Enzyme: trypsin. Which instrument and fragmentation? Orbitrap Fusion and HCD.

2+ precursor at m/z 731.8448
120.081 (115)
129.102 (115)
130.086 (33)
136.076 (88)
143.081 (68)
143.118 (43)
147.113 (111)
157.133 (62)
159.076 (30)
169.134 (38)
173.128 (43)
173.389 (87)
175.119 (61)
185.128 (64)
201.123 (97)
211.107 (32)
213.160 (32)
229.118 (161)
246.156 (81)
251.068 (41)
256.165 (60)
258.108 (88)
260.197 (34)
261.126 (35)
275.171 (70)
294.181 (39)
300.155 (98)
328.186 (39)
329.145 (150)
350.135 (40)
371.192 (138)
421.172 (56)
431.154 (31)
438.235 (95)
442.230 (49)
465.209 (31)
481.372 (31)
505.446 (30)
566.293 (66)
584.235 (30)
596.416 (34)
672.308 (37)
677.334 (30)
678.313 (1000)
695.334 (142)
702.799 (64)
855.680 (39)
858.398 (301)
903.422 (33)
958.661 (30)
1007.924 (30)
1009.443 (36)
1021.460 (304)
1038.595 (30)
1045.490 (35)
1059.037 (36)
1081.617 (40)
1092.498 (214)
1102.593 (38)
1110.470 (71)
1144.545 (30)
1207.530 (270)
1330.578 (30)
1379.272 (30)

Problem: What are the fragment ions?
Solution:
147.113 → y1 +K
275.171 → y3 +GA
438.235 → y4 +Y
566.293 → y5 +Q
695.334 → y6 +E
858.398 → y7 +Y
1021.460 → y8 +Y
1092.498 → y9 +A
1207.530 → y10 +D
143.081 → b2 +AA
256.165 → b3 +I
371.192 → b4 +D
442.230 → b5 +A
129.102 → y1-H2O
130.086 → y1-NH3
201.123 → y2-NH3
678.313 → y6-NH3
157.133 → AI-CO internal
185.128 → AI internal
229.118 → ID internal
258.108 → EQ internal
300.155 → AID internal
350.135 → DAY internal
421.172 → YEQ internal
584.235 → YYEQ internal
136.076 → imm Y

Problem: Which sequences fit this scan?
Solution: AAIDAYYEQYGAK (very strong)

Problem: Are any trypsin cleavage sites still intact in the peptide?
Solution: No, none.